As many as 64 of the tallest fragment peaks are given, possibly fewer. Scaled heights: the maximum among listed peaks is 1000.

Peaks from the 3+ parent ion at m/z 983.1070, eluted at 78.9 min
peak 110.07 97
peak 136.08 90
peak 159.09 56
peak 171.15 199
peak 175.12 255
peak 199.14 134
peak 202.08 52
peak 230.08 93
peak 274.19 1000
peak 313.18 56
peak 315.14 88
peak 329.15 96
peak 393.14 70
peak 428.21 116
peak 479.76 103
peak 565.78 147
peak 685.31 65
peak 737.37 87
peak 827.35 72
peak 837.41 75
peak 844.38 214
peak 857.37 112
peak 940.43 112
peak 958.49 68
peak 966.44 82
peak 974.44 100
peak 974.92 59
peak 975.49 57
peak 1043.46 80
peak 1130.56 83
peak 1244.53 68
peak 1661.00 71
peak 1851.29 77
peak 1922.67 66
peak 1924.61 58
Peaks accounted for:
- y1, 175.12
- y2, 274.19
- y8^2, 479.76
- y10, 1130.56
- y10^2, 565.78
- y17^2, 974.44
- b2, 199.14
- b3, 313.18
- b4, 428.21
- a2, 171.15
- int. NS, 202.08
- int. ND, 230.08
- int. VND, 329.15
- int. NDY, 393.14
- H immonium, 110.07
- Y immonium, 136.08
Best hit: VVNDYANSHDMLDDLDGDNLRGEDVR
How sure: fairly high, 90%
Modifications: none; Calculated monoisotopic mass: 2946.3050 Da; Error: -2.0 ppm; Matched intensity: 63%; Bonds covered: 8 of 25; Protein: DNA gyrase subunit B (gyrB, A0A6C0UT41); Neutral mass: 2946.299 Da

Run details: The sample under study is from Haloferax volcanii. Conditions of this sample: material: cytoplasmic extract, nickel affinity eluate; extract: His6-tag co-affinity isolation, tryptic digest. The digest was prepared with trypsin. The mass spectrometer used was LTQ Orbitrap Velos, with HCD as the fragmentation method.